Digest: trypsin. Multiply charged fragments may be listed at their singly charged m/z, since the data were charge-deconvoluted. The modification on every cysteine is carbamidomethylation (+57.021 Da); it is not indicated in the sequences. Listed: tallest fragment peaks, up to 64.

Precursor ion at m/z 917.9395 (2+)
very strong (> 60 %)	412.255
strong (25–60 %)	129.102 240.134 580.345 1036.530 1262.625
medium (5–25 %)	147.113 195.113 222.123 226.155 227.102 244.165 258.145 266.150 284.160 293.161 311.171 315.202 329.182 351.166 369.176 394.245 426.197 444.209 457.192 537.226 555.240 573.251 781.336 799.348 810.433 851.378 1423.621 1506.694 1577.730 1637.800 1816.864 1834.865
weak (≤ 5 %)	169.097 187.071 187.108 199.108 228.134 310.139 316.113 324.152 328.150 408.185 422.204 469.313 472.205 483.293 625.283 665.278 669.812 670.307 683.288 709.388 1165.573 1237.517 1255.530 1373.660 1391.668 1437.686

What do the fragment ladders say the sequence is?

Precursor record: m/z 917.9395 | charge 2+ | neutral mass 1833.864 Da.

For the y series, read from the C-terminus and start from water plus a proton (19.018):
y1 147.113: +128.095 = K
y3 315.202: +168.089 = possibly A + P
y4 412.255: +97.053 = P
y5 483.293: +71.038 = A
y6 580.345: +97.052 = P
y7 709.388: +129.043 = E
y8 810.433: +101.045 = T
y10 1036.530: +226.097 = possibly E + P
y11 1165.573: +129.043 = E
y12 1262.625: +97.052 = P
y13 1391.668: +129.043 = E
y14 1506.694: +115.026 = D
y15 1577.730: +71.036 = A
Remainder from the last y ion to MH+: 257.14 = possibly E + K, or R + T

b ladder, starting at 1.007 for a proton, read from the N-terminus:
b2 258.145: +257.138 = possibly E + K, or R + T
b3 329.182: +71.037 = A
b4 444.209: +115.027 = D
b5 573.251: +129.042 = E
b6 670.307: +97.056 = P
b7 799.348: +129.041 = E
b 1255.530: +456.182 = a gap of unknown composition
b 1423.621: +168.091 = possibly A + P

These steps get as far as <257.138>ADEPE<226.097>TEPAP<168.089>K, leaving the gaps open.

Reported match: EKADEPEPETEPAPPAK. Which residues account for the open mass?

257.138 = EK (calculated 257.138)
226.097 = PE (calculated 226.095)
168.089 = PA (calculated 168.090)
Calculated mass 1833.863 Da; observed 1833.864 Da.

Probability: 0.98
Peak labels:
ion	m/z
y4	412.255
y12	1262.625
y10	1036.530
y1-18	129.102
y6	580.345
b2-18	240.134
y3	315.202
b3	329.182
y4-18	394.245
b4-18	426.197
precursor	1834.865
b4	444.209
internal EP	227.102
b5	573.251
b13	1423.621
b5-18	555.240
b2	258.145
internal PAP	266.150
b3-18	311.171
y8	810.433
y15	1577.730
y14	1506.694
internal EPET	457.192
internal PP	195.113
b7	799.348
y1	147.113
b7-18	781.336
y13	1391.668
b11	1255.530
b6	670.307
internal PETEPA	625.283
internal PEPETE	683.288
internal EP-28	199.108
internal ADE	316.113
y11	1165.573
internal PET-18	310.139
internal PA	169.097
b11-18	1237.517
y13-18	1373.660
internal PET	328.150
internal AD	187.071
y7	709.388
y5	483.293